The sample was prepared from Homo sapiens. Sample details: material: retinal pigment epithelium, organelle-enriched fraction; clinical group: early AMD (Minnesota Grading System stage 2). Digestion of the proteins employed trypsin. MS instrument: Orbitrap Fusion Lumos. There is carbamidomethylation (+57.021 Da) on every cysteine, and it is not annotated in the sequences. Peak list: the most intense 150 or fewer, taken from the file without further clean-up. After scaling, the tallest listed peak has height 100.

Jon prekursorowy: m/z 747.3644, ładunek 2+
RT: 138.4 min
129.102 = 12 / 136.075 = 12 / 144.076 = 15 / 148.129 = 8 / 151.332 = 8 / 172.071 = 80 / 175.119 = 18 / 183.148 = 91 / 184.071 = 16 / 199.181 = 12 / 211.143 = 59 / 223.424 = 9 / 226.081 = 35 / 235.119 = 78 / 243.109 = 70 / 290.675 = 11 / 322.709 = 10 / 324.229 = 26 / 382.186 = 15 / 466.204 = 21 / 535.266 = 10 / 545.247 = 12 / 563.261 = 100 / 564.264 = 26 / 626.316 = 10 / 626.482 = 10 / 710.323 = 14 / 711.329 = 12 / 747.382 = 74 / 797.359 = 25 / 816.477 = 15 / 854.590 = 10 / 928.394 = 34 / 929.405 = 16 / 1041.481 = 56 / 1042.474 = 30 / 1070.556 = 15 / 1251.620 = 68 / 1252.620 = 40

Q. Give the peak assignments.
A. 466.20 = y3, 563.26 = y4, 710.32 = y5, 797.36 = y6, 928.39 = y7, 1041.48 = y8, 1251.62 = y10, 626.32 = y10^2, 172.07 = b2, 243.11 = b3, 545.25 = y4-H2O, 226.08 = b3-NH3, 144.08 = a2, 183.15 = int(PI-CO), 211.14 = int(PI), 235.12 = int(PH), 324.23 = int(PII), 382.19 = int(FPH), 136.08 = imm. Y, 564.26 = y4 iso1, 711.33 = y5 iso1, 929.41 = y7 iso1, 1252.62 = y10 iso1

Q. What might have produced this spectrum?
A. NGAPIIMSFPHFY (almost certain, 99%)

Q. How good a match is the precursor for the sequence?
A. The calculated m/z is 747.3659, so the error is -2.0 ppm.

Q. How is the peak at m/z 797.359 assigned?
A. The peak at m/z 797.359 is the ion y6, which here means the last 6 residues (SFPHFY), charge 1+.

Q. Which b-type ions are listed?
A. b2 and b3.